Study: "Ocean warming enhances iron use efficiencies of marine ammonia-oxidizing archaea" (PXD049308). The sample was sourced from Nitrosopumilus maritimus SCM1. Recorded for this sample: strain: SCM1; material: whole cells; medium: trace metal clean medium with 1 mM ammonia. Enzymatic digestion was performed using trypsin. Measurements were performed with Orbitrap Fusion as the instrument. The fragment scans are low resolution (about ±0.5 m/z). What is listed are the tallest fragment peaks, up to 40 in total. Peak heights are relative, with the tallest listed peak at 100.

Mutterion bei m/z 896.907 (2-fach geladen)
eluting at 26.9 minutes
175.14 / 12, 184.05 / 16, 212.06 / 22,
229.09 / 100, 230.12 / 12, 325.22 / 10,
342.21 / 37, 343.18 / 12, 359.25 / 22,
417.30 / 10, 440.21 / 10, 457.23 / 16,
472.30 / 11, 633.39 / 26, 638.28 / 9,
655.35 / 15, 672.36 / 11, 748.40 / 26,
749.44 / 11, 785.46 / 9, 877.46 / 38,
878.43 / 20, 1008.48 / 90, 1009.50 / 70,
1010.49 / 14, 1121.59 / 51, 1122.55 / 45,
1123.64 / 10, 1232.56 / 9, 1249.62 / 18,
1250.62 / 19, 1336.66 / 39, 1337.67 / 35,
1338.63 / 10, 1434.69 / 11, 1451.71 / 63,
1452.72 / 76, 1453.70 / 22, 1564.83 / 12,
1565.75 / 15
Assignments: y1+ 175.14; y3+ 417.30; y5+ 633.39; y6+ 748.40; y7+ 877.46; y8+ 1008.48; y9+ 1121.59; y10+ 1249.62; y11+ 1336.66; y12+ 1451.71; y13+ 1564.83; b2+ 229.09; b3+ 342.21; b4+ 457.23; b6+ 672.36; b7+ 785.46; y10-NH3+ 1232.56; y12-NH3+ 1434.69; b2-NH3+ 212.06; b3-NH3+ 325.22; b4-NH3+ 440.21; b6-NH3+ 655.35; y6+ isotope 749.44; y7+ isotope 878.43; y8+ isotope 1009.50; y9+ isotope 1122.55; y11+ isotope 1337.67
Proposed sequence: NNIDSQIMEDSELER
Confidence in the match: confident, 99%
Other candidates: n/a
Theoretical neutral mass: 1791.7945 Da | Intensity explained: 77%